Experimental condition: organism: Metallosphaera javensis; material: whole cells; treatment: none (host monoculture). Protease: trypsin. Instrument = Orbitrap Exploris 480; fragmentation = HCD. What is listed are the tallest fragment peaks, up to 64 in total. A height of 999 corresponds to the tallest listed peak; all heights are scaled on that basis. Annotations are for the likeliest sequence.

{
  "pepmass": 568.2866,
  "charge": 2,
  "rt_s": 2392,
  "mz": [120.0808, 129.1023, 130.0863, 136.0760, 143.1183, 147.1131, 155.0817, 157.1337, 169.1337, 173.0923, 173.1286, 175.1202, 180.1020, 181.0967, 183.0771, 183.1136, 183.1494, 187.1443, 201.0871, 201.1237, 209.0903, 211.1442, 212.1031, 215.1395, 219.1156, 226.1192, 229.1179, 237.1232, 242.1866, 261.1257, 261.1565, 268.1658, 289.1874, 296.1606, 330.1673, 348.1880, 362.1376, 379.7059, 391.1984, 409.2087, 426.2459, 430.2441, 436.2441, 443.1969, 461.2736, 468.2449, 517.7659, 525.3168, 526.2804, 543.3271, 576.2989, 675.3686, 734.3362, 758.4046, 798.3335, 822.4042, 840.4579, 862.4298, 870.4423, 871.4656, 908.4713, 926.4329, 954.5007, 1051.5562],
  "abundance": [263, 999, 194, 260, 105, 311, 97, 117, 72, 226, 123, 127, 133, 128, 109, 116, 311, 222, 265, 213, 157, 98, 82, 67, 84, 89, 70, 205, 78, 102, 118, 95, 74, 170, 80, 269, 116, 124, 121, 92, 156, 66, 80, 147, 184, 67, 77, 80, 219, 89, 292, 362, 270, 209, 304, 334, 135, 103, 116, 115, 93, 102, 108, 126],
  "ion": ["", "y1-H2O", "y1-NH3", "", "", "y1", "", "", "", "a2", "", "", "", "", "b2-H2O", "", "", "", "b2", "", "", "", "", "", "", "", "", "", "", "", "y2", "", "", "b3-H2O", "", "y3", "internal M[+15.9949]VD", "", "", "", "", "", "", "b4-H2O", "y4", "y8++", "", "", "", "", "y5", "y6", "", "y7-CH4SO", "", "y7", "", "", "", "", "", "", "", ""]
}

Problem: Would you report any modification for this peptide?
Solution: Modified: yes (oxidation on M4).

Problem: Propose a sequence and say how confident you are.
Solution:
  EAIM[+15.9949]VDISNK, probability 0.99